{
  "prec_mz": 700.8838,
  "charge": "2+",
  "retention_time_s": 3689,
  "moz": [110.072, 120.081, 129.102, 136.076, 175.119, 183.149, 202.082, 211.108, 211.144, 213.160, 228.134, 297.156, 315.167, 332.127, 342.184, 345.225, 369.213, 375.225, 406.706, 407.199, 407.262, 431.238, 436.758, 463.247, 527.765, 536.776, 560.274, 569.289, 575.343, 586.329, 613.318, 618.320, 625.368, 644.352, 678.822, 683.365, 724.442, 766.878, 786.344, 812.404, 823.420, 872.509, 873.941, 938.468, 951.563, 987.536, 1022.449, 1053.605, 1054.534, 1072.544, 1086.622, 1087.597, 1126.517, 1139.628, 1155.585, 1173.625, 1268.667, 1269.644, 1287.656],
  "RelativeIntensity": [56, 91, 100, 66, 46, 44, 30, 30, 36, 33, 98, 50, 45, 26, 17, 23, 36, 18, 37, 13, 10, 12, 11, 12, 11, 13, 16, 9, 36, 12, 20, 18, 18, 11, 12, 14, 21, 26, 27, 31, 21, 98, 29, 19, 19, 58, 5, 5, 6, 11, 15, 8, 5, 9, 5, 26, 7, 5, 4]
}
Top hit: LNSVDPTVSIDLK
Certainty: secure
Mods: none
Formula: C61H105N15O22
Precursor mass error: -2.0 ppm
Intensity explained: 39%
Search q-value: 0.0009
Source protein: MAX gene-associated protein (Mga, A2AWL7)
Position in protein: 731-743
Organism: Mus musculus
Measured neutral mass: 1399.753 Da
Residues the ladder does not order: P6-V8, S9-I10, D11-K13
Assigned peaks:
ion	m/z
y1-H2O+	129.102
y8+	872.509
b2+	228.134
y9+	987.536
b3-H2O+	297.156
b3+	315.167
y5+	575.343
b2-NH3+	211.108
y11+	1173.625
int. PTVSID	613.318
y3+	375.225
y10+	1086.622
y8++	436.758
y12++	644.352

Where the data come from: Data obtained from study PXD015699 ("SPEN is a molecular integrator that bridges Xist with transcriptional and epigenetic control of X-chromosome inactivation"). Sample from Mus musculus. Recorded for this sample: material: nuclear extract; extract: GFP-trap immunoprecipitate. enzyme=trypsin. Spectra were recorded on Q Exactive HF-X using HCD fragmentation.